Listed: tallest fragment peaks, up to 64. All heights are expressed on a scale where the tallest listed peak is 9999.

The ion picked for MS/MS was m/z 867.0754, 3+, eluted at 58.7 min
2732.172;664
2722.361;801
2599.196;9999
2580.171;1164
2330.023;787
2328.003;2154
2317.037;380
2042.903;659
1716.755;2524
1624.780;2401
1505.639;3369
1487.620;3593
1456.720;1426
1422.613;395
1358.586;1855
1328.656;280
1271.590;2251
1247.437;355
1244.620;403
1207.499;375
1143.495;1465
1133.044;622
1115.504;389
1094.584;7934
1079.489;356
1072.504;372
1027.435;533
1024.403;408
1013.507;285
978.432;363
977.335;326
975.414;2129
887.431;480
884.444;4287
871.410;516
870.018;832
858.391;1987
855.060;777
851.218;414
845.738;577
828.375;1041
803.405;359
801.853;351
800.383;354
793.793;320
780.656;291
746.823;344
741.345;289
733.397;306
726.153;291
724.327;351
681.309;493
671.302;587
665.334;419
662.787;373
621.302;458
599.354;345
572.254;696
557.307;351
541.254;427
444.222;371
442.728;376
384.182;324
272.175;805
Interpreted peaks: [(272.175, "y2 +PR"), (444.222, "y4 +GD"), (557.307, "y5 +L"), (884.444, "y8 +PTE"), (442.728, "y8++"), (1094.584, "y10 +PL"), (621.302, "y11++ +M[Oxidation]"), (1328.656, "y12 +S"), (1456.720, "y13 +Q"), (1624.780, "y15 +PA"), (800.383, "y21+++"), (828.375, "b7"), (975.414, "b8 +M[Oxidation]"), (1143.495, "b10 +PA"), (572.254, "b10++"), (1271.590, "b11 +Q"), (1358.586, "b12 +S"), (1505.639, "b13 +M[Oxidation]"), (801.853, "b14++ +P"), (858.391, "b15++ +L"), (2042.903, "b18 +PTE"), (2328.003, "b21 +LGD"), (671.302, "b12-NH3++"), (1487.620, "b13-H2O"), (845.738, "parent-CH4SO+++"), (2599.196, "parent")]
Match: AEQDREVM[Oxidation]PAQSM[Oxidation]PLPTELGDPR [0.99]
PTMs: oxidation on M8 and oxidation on M13
Mass error: -0.4 ppm
Explained intensity: 73%
Precursor neutral mass: 2598.204 Da
Order not fixed by the main ion series: A1-E2, Q3-V7, P9-A10, P16-E18, G20-D21, P22-R23

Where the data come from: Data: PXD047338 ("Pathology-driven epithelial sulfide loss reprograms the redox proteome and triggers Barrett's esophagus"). Biological source: Homo sapiens. Experimental condition: material: esophageal biopsy. The proteins were cleaved with trypsin. Data were collected on timsTOF Pro 2.